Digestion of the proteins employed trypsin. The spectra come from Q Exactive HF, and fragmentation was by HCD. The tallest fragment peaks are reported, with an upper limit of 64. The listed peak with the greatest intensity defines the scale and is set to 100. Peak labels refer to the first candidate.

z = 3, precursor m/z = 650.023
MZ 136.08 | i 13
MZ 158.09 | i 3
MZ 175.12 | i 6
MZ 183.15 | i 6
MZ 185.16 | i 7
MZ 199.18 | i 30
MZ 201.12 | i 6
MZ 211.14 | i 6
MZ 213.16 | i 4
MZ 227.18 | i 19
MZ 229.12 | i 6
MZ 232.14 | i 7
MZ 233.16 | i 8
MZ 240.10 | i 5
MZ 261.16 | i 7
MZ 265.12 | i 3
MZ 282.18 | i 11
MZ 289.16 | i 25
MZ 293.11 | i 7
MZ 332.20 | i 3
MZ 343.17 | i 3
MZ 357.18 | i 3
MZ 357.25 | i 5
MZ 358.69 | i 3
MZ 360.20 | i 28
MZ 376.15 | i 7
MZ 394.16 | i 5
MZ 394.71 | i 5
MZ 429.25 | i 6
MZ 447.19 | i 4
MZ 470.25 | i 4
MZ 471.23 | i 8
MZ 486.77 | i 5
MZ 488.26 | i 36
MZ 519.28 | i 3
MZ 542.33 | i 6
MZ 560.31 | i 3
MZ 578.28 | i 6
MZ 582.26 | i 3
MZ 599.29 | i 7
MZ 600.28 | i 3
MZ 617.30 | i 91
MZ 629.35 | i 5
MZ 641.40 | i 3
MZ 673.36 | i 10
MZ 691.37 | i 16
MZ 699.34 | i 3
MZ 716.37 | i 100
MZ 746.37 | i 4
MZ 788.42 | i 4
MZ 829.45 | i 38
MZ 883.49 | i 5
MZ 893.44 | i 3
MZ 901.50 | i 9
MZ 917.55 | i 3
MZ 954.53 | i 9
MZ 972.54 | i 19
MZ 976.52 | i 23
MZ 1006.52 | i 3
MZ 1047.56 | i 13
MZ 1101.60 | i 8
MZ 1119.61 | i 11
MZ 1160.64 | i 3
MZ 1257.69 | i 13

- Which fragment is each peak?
  175.12 [y(1)], 232.14 [y(2)], 289.16 [y(3)], 360.20 [y(4)], 488.26 [y(5)], 617.30 [y(6)], 716.37 [y(7)], 358.69 [y(7)++], 829.45 [y(8)], 976.52 [y(9)], 1047.56 [y(10)], 1160.64 [y(11)], 1257.69 [y(12)], 629.35 [y(12)++], 227.18 [b(2)], 519.28 [b(4)], 691.37 [b(6)], 788.42 [b(7)], 901.50 [b(8)], 972.54 [b(9)], 1119.61 [b(10)], 158.09 [y(1)-NH3], 343.17 [y(4)-NH3], 471.23 [y(5)-NH3], 599.29 [y(6)-H2O], 600.28 [y(6)-NH3], 699.34 [y(7)-NH3], 673.36 [b(6)-H2O], 883.49 [b(8)-H2O], 954.53 [b(9)-H2O], 1101.60 [b(10)-H2O], 199.18 [a(2)], 183.15 [internal PL-CO], 185.16 [internal LV-CO], 201.12 [internal VE-CO], 211.14 [internal PL], 213.16 [internal LV], 229.12 [internal VE], 233.16 [internal FL-CO], 261.16 [internal FL], 265.12 [internal YE-CO], 282.18 [internal APL], 293.11 [internal YE], 332.20 [internal LAF], 357.18 [internal VEQ], 376.15 [internal YET-H2O], 394.16 [internal YET], 429.25 [internal PLAF], 542.33 [internal PLAFL], 641.40 [internal PLAFLV], 136.08 [imm. Y]

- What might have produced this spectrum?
  #1 LLYETAPLAFLVEQAGGR [very strong, 99%]

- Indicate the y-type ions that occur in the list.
  y1, y2, y3, y4, y5, y6, y7, y8, y9, y10, y11 and y12.

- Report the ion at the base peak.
  That's y(7) at m/z 716.37, in other words the last 7 residues (VEQAGGR), charge 1+.

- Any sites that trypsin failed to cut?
  No.

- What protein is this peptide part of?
  Fructose-1,6-bisphosphatase class 1 (fbp, P74324), residues 284 to 301.